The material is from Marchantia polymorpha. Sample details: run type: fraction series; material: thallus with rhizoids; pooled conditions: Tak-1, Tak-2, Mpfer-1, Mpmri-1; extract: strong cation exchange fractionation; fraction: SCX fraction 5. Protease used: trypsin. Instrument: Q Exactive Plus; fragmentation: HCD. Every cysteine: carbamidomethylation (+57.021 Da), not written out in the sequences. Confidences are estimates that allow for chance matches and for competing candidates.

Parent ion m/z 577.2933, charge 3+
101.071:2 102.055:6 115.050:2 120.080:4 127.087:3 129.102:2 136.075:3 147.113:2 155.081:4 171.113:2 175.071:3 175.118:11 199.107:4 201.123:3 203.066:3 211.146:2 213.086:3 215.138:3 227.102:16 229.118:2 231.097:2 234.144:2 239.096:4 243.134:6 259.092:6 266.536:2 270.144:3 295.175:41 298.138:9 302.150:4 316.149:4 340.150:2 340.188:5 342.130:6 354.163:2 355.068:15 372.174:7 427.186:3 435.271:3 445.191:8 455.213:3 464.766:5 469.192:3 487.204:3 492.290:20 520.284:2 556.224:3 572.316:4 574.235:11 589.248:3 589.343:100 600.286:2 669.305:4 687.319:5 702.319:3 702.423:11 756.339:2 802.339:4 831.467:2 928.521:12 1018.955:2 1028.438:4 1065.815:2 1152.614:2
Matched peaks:
175.118 y1 +R
435.271 y3 +FL
492.290 y4 +G
589.343 y5 +P
295.175 y5²⁺
702.423 y6 +L
831.467 y7 +E
928.521 y8 +P
464.766 y8²⁺
203.066 b2 +DS
316.149 b3 +L
445.191 b4 +E
574.235 b5 +E
687.319 b6 +I
802.339 b7 +D
1028.438 b9 +PE
572.316 y5-NH3
298.138 b3-H2O
427.186 b4-H2O
556.224 b5-H2O
669.305 b6-H2O
175.071 a2
127.087 int(PG-CO)
155.081 int(PG)
199.107 int(PE-CO)
201.123 int(SL)
213.086 int(DP)
215.138 int(LE-CO)
227.102 int(PE)
229.118 int(ID)
231.097 int(EE-CO)
243.134 int(LE)
259.092 int(EE)
302.150 int(PGF)
340.188 int(PEL)
342.130 int(DPE)
354.163 int(LEE-H2O)
372.174 int(LEE)
455.213 int(EIDP)
487.204 int(EEID)
102.055 Imm-E
120.080 Imm-F
Match: DSLEEIDPELPGFLR
Confidence in the match: very high
Elemental formula: C77H120N18O27; Mass error: +0.6 ppm; Explained intensity: 85%; Bonds covered: 12 of 14; Precursor neutral mass: 1728.858 Da